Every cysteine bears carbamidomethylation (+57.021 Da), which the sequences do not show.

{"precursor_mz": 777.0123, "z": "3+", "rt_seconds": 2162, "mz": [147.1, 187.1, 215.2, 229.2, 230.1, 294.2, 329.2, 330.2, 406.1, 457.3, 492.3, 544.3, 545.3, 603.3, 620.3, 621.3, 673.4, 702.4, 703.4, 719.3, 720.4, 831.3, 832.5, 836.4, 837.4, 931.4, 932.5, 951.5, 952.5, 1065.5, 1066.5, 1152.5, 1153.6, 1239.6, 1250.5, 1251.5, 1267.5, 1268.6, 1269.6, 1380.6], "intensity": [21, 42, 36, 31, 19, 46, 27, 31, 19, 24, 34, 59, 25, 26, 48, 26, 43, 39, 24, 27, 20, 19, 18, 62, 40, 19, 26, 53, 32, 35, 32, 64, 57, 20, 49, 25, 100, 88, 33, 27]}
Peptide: VDNYQVETLDSNDYESYFK (very high)
Elemental formula: C103H145N23O39; Calculated monoisotopic mass: 2328.0070 Da; Backbone bonds with an ion: 16 of 18; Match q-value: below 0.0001; Organism: Nitrosopumilus maritimus
Ion assignments:
y1+: 147.1
a2+: 187.1
b2+: 215.2
y3++: 229.2
y2+: 294.2
b3+: 329.2
y3+: 457.3
b4+: 492.3
y4+: 544.3
y4+ iso1: 545.3
b5-NH3+: 603.3
b5+: 620.3
b5+ iso1: 621.3
y5+: 673.4
b6-NH3+: 702.4
b6+: 719.3
b7-NH3+: 831.3
y6+: 836.4
y6+ iso1: 837.4
b8-H2O+: 931.4
b8-NH3+: 932.5
y7+: 951.5
y7+ iso1: 952.5
y8+: 1065.5
y9+: 1152.5
y9+ iso1: 1153.6
y10+: 1267.5
y10+ iso1: 1268.6
y11+: 1380.6

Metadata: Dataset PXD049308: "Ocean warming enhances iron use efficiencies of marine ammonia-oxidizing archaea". The specimen is from Nitrosopumilus maritimus SCM1. Recorded for this sample: strain: SCM1; material: whole cells; medium: trace metal clean medium with 1 mM ammonia. The proteins had been digested by trypsin. Instrument | Orbitrap Fusion. The fragment scans are low resolution (about ±0.5 m/z).